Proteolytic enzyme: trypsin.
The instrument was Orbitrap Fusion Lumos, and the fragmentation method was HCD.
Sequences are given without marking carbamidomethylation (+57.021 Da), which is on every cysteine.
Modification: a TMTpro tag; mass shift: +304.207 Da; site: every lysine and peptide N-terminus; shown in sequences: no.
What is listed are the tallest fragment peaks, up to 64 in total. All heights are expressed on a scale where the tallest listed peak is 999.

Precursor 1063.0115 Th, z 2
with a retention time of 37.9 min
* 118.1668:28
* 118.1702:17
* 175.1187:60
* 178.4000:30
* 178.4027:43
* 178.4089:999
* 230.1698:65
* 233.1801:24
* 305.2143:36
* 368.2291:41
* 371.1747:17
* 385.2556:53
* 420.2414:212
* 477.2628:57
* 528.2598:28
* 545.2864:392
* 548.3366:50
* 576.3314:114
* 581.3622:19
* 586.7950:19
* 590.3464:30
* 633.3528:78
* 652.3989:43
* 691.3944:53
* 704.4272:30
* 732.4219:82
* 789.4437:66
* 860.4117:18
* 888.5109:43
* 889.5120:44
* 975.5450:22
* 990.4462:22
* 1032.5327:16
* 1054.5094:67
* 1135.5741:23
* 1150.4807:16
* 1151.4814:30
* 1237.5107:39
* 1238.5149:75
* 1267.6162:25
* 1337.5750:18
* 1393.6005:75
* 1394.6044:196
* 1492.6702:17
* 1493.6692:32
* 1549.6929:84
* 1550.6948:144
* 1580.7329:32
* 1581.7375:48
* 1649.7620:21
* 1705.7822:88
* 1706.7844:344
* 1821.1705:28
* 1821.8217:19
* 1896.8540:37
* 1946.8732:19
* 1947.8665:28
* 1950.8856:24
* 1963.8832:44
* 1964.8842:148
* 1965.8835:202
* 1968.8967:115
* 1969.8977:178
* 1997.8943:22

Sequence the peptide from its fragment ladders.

In neutral form, the 2+ precursor at m/z 1063.0115 has a mass of 2124.008 Da.

From the C-terminus, the y series, with water plus one proton (19.018) as its origin:
y1 175.1187: +156.1009 = R
y3 385.2556: +210.1369 = possibly L/I + P
y4 545.2864: +160.0308 = C(+57.02)
y ion 990.4462: +445.1598 = an unresolved gap
y ion 1150.4807: +160.0345 = C(+57.02)
y ion 1237.5107: +87.0300 = S
y ion 1393.6005: +156.0898 = possibly R, or G + V
y ion 1492.6702: +99.0697 = V
y ion 1549.6929: +57.0227 = G
y ion 1705.7822: +156.0893 = possibly R, or G + V
Remainder from the last y ion to MH+: 419.23 = D with the terminal +304.21

b series read N-terminus first; origin at a proton (1.007):
b1 420.2414: +419.2341 = D with the terminal +304.21
b2 477.2628: +57.0214 = G
b3 576.3314: +99.0686 = V
b4 633.3528: +57.0214 = G
b5 732.4219: +99.0691 = V
b6 789.4437: +57.0218 = G
b7 888.5109: +99.0672 = V
b8 975.5450: +87.0341 = S
b9 1135.5741: +160.0291 = C(+57.02)
b ion 1580.7329: +445.1588 = an unresolved gap

So far the sequence reads DGVGVGVSC[gap 445.1588]C[gap 210.1369]R, with masses in place of the unread parts.

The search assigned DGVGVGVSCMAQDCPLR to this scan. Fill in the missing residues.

- MAQD: calculated 445.163, observed 445.1588
- PL: calculated 210.137, observed 210.1369
Calculated mass 2124.009 Da; observed 2124.008 Da.

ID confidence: very high, 99%
Ions assigned: 175.1187 -> y1; 385.2556 -> y3; 545.2864 -> y4; 990.4462 -> y8; 1150.4807 -> y9; 1237.5107 -> y10; 1393.6005 -> y12; 1492.6702 -> y13; 1549.6929 -> y14; 1705.7822 -> y16; 420.2414 -> b1; 477.2628 -> b2; 576.3314 -> b3; 633.3528 -> b4; 732.4219 -> b5; 789.4437 -> b6; 888.5109 -> b7; 975.5450 -> b8; 1135.5741 -> b9; 1580.7329 -> b13; 368.2291 -> y3-NH3; 528.2598 -> y4-NH3; 548.3366 -> a3; 704.4272 -> a5; 371.1747 -> internal CPL; 305.2143 -> whole tag; 889.5120 -> b7 isotope; 1550.6948 -> y14 isotope; 1581.7375 -> b13 isotope